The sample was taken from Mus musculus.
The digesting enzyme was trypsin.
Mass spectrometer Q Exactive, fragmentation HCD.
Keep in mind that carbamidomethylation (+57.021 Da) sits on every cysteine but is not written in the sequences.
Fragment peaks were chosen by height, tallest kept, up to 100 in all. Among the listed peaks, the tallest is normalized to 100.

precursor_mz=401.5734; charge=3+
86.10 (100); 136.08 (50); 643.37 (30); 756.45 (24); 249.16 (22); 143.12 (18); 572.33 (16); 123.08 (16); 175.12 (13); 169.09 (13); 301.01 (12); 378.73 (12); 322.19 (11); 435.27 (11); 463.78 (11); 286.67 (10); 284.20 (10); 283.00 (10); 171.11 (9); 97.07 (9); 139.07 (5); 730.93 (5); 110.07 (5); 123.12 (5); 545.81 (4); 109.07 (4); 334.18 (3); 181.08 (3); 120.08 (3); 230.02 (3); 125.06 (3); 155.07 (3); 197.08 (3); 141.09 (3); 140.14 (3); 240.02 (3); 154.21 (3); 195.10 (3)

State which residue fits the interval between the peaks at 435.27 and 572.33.
The peaks are 137.06 apart, matching histidine (H) with residue mass 137.06.

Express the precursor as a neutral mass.
That works out to 1201.698 Da: (m/z − 1.00728) × 3.

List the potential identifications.
LYGILAHFLR (99%)

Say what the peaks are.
{"175.12": "y1", "435.27": "y3", "572.33": "y4", "286.67": "y4²⁺", "643.37": "y5", "322.19": "y5²⁺", "756.45": "y6", "378.73": "y6²⁺", "463.78": "y8²⁺", "334.18": "b3", "249.16": "a2", "143.12": "int. GI-CO", "171.11": "int. GI", "284.20": "int. GIL", "86.10": "immonium L/I", "110.07": "immonium H", "120.08": "immonium F", "136.08": "immonium Y"}

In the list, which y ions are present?
y1, y3, y4, y5, y6 and y8.

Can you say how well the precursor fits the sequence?
Computed m/z 401.5730, giving +1.0 ppm error.